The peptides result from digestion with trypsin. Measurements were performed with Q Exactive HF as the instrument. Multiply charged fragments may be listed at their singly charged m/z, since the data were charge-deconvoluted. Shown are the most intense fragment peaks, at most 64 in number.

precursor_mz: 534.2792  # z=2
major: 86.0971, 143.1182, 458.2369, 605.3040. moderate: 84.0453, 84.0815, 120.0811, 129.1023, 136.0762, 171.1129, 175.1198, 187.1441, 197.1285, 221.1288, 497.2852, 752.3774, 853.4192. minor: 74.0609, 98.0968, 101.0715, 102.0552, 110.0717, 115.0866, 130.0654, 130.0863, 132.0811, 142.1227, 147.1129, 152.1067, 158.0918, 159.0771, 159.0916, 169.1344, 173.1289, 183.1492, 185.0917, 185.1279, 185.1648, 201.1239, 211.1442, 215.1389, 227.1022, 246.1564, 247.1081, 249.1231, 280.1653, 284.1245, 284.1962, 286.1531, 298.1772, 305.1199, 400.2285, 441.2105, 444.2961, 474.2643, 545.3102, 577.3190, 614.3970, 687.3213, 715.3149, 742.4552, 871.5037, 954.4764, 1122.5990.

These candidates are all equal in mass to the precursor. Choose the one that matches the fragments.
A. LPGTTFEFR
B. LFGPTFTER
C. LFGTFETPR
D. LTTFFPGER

Pick D, LTTFFPGER. b and y ion matches: 3 for A, 2 for B, 2 for C and 7 for D.

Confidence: firm, 99%
Peak annotations: 74.06 imm(T), 84.05 imm(E-H2O), 86.10 imm(L/I), 102.06 imm(E), 120.08 imm(F), 158.09 y1-NH3+, 175.12 y1+, 187.14 a2+, 197.13 b2-H2O+, 215.14 b2+, 221.13 internal TF-CO, 249.12 internal TF, 284.12 internal PGE, 286.15 y2-H2O+, 298.18 b3-H2O+, 441.21 y4-NH3+, 458.24 y4+, 605.30 y5+, 752.38 y6+, 853.42 y7+, 954.48 y8+